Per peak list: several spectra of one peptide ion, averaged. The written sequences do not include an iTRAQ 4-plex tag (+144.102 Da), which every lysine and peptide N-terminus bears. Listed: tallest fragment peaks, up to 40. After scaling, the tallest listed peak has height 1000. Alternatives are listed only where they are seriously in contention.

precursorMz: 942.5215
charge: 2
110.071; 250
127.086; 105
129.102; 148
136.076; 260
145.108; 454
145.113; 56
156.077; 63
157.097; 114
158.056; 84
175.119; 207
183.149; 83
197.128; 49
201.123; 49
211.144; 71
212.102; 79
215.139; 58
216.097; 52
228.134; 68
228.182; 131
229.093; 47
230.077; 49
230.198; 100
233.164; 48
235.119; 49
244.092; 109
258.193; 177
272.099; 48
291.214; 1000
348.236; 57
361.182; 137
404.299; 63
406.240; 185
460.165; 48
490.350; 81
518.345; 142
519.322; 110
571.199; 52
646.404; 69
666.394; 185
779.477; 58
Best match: IFLQTDNEIFIDK
Match probability: 99%
Mods: only the fixed ones
Matched intensity: 54%
Bonds covered: 8 of 12
Residues whose order the peaks leave open: F2-L3, T5-E8
Assignments: {"291.214": "y1", "406.240": "y2", "519.322": "y3", "666.394": "y4", "779.477": "y5", "258.193": "b1", "518.345": "b3", "646.404": "b4", "230.198": "a1", "490.350": "a3", "216.097": "internal NE-CO", "230.077": "internal DN", "244.092": "internal NE", "460.165": "internal TDNE", "145.108": "whole tag"}

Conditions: The material is from Plasmodium falciparum. Fragmentation: HCD.